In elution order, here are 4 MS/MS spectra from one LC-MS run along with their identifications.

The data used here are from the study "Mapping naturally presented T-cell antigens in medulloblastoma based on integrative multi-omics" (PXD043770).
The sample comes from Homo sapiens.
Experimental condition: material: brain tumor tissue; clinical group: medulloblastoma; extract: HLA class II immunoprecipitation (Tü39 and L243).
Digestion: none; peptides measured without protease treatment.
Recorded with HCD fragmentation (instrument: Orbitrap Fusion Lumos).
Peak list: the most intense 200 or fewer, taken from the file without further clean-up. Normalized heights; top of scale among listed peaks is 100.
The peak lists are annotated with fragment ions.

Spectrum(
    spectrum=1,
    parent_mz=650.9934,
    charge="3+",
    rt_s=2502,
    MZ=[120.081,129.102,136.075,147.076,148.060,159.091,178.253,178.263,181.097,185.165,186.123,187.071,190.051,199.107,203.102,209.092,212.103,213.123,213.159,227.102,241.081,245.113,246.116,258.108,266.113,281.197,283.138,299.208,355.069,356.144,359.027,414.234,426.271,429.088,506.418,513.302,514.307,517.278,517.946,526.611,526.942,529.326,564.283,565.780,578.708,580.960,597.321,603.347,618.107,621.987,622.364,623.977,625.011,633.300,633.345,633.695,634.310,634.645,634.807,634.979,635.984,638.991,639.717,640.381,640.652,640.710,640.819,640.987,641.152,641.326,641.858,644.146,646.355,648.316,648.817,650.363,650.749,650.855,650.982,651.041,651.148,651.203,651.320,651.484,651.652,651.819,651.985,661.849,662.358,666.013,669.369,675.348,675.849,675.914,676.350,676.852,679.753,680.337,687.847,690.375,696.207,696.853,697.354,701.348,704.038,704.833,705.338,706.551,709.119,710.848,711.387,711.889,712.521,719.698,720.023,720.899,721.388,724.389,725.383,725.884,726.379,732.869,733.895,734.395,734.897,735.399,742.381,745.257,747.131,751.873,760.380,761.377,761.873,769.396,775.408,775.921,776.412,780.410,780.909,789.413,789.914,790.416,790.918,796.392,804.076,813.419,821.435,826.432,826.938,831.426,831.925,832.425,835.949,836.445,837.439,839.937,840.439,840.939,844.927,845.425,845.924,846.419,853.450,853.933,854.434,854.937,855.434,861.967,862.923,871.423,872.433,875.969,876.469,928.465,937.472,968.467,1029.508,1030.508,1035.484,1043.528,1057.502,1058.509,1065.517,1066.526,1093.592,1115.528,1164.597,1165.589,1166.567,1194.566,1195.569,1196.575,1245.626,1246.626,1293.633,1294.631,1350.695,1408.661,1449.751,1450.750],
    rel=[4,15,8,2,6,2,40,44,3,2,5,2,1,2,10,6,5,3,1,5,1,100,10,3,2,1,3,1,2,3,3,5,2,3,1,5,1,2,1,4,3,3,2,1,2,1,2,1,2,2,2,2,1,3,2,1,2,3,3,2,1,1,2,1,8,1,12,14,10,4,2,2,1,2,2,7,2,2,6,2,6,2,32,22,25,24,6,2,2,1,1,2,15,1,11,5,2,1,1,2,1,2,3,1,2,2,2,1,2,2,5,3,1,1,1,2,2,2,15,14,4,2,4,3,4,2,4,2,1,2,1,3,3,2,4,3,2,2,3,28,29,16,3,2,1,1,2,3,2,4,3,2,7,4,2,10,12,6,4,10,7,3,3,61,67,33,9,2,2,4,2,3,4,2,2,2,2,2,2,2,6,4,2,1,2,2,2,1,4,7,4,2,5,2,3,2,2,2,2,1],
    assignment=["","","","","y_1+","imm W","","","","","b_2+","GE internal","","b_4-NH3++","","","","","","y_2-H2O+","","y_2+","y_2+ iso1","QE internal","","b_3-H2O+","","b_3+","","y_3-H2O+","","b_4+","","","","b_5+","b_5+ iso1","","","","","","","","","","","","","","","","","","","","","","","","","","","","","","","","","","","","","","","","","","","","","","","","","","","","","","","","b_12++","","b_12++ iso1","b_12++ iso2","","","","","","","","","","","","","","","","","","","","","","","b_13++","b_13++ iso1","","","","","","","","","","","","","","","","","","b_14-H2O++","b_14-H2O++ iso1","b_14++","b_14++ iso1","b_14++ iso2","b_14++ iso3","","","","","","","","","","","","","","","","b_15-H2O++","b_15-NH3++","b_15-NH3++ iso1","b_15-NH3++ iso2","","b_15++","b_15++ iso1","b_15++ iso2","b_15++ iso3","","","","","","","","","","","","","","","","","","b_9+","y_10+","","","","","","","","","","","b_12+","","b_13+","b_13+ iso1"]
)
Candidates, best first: {"GKIDVHWTRAGEVQEPE": 0.99}
Precursor error: -0.6 ppm; From protein: Zinc-alpha-2-glycoprotein (AZGP1, P25311); Measured neutral mass: 1949.958 Da; Order not fixed by the main ion series: G1-K2, H6-W7, T8-R9, A10-E12

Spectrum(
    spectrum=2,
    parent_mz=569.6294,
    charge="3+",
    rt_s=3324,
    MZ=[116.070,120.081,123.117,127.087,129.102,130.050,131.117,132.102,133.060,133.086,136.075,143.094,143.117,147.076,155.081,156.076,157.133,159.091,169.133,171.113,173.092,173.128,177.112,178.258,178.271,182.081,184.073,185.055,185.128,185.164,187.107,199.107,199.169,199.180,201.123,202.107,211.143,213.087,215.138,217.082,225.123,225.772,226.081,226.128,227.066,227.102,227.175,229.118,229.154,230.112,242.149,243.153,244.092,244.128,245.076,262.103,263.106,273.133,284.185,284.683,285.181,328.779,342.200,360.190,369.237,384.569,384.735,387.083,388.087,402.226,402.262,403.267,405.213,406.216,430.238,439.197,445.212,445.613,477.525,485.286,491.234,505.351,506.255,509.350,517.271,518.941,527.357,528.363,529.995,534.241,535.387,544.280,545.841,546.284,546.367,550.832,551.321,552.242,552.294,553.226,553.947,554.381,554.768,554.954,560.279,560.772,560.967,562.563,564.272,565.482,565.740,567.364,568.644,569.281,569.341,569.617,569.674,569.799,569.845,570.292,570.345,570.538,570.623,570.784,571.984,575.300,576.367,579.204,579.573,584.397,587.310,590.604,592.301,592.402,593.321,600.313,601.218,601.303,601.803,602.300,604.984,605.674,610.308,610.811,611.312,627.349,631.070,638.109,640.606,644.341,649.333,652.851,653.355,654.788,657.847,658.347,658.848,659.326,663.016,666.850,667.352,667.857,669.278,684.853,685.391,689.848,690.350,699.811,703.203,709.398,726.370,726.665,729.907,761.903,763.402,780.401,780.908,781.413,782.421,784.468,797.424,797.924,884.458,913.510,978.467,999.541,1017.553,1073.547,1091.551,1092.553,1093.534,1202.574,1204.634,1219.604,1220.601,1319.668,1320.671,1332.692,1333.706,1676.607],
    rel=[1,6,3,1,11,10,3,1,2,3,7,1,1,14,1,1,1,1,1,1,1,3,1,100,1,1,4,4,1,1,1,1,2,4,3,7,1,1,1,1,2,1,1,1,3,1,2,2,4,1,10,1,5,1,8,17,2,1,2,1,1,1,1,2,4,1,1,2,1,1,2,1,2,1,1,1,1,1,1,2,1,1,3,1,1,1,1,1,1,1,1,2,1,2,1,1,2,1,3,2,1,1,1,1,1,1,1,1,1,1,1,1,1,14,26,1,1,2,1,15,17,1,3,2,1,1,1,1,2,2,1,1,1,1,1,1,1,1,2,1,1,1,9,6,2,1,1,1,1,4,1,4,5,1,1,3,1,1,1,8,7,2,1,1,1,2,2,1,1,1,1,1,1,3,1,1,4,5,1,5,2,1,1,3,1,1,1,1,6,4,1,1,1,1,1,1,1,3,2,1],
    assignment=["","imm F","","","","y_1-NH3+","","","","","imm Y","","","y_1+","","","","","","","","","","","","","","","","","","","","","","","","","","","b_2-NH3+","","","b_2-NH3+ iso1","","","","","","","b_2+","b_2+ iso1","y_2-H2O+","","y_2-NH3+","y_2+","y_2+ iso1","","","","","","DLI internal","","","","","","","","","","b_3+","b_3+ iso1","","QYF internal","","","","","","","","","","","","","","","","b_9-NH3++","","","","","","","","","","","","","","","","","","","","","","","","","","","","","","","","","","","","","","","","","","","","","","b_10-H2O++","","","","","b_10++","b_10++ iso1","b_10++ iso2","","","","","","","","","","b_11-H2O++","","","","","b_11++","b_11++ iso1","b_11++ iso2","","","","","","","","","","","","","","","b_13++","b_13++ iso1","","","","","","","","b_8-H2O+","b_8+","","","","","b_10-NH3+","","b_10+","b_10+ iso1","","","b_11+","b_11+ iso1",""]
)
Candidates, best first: {"IQYFHKTVSDLIDQ": 0.99}
Precursor error: -0.7 ppm; From protein: Eukaryotic translation initiation factor 3 subunit L (EIF3L, Q9Y262); Measured neutral mass: 1705.866 Da; Order not fixed by the main ion series: I1-Q2, F4-V8, S9-D10

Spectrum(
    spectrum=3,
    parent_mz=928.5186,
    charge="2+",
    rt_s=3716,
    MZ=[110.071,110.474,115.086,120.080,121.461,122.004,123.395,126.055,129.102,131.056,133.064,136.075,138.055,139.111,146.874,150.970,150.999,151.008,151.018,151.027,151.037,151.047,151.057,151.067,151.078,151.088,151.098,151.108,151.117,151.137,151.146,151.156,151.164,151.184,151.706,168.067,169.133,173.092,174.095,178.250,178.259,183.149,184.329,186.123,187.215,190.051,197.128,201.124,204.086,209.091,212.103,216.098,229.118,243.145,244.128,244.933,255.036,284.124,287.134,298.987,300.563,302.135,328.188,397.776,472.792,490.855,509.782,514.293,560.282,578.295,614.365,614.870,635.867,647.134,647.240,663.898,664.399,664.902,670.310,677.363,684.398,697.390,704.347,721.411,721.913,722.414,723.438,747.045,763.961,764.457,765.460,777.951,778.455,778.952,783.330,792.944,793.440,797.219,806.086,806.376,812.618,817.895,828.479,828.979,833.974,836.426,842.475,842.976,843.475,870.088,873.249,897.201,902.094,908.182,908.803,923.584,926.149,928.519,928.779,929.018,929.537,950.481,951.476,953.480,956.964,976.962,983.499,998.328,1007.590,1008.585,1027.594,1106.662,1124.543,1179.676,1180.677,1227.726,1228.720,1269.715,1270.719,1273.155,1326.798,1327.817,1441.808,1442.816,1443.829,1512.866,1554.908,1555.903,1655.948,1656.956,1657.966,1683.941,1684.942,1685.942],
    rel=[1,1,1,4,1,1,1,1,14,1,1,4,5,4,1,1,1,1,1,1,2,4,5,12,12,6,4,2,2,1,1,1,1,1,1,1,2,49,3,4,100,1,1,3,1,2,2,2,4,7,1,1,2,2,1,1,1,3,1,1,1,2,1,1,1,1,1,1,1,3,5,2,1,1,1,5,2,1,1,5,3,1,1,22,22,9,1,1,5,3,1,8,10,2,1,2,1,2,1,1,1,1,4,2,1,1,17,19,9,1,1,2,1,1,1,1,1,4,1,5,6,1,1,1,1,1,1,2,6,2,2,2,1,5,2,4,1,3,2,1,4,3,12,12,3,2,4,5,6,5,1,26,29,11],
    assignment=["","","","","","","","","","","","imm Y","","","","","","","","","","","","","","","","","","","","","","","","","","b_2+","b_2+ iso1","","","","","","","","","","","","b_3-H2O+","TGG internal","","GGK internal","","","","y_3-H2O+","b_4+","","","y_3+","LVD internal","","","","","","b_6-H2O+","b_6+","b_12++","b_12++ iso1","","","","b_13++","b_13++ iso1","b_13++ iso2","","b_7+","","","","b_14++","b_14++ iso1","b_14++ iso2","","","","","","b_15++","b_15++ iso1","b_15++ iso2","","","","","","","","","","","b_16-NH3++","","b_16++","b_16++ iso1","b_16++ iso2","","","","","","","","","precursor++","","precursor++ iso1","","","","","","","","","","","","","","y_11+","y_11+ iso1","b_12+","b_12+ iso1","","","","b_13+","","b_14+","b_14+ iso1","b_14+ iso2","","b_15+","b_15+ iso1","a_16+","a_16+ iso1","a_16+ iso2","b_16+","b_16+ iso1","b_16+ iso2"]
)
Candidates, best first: {"ATGGKYVPRAILVDLEPG": 0.99}
Precursor error: +1.2 ppm; From protein: Tubulin beta chain (TUBB, P07437); Measured neutral mass: 1855.023 Da; Order not fixed by the main ion series: A1-T2, K5-Y6, P8-L12, P17-G18

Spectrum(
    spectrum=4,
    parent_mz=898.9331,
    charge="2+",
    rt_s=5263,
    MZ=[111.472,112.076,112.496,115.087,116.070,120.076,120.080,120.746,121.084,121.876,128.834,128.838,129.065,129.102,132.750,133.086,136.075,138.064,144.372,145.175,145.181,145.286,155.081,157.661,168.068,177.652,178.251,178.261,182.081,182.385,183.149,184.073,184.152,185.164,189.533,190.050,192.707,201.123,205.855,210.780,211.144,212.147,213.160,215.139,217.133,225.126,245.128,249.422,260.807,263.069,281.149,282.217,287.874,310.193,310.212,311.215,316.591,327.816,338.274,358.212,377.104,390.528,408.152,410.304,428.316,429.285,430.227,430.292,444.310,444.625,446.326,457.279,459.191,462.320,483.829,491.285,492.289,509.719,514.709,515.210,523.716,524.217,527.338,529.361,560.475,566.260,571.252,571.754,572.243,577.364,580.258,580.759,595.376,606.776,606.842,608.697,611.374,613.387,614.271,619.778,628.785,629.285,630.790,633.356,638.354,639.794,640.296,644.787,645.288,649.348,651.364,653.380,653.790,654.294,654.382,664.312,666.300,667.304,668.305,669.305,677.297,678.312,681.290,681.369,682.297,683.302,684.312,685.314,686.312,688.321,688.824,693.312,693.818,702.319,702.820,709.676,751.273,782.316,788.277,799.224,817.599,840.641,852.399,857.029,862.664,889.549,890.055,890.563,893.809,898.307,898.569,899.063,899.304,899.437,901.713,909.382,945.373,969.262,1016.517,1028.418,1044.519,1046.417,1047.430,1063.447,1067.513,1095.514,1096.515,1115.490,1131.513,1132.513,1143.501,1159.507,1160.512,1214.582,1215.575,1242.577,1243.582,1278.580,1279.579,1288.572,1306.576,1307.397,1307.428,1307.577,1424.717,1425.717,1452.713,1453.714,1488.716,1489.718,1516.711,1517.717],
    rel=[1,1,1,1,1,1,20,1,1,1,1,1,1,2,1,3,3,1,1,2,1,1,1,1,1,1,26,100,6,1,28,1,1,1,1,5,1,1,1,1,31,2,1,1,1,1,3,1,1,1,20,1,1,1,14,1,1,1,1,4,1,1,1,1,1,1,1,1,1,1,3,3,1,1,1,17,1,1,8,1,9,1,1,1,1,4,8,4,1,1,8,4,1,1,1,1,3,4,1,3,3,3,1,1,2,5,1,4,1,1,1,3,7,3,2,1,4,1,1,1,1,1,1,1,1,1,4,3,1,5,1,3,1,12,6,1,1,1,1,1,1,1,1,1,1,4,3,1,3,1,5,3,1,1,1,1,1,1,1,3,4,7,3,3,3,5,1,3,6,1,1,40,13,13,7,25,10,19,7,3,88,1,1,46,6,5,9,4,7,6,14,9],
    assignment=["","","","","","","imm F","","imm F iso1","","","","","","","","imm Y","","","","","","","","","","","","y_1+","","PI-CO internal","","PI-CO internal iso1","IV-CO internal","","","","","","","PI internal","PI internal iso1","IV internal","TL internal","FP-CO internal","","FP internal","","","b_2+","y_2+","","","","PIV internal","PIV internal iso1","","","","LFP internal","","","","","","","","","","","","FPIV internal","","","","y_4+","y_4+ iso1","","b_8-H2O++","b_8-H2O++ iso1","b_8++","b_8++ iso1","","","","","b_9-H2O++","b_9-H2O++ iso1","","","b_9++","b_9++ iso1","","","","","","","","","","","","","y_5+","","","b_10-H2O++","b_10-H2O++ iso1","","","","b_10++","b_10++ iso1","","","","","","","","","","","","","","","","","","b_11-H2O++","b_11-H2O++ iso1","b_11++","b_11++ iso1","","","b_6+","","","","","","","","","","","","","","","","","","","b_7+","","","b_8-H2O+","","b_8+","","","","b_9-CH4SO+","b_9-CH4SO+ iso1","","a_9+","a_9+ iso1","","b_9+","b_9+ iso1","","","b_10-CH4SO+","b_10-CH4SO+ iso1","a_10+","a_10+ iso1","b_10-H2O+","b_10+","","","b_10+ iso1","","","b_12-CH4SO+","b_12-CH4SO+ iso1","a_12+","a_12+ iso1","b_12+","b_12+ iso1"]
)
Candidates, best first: {"M[Oxidation]DSEFRYTLFPIVY": 0.99}
Precursor error: +1.4 ppm; From protein: Platelet-activating factor receptor (PTAFR, P25105); Measured neutral mass: 1795.852 Da; Order not fixed by the main ion series: M1-D2, S3-R6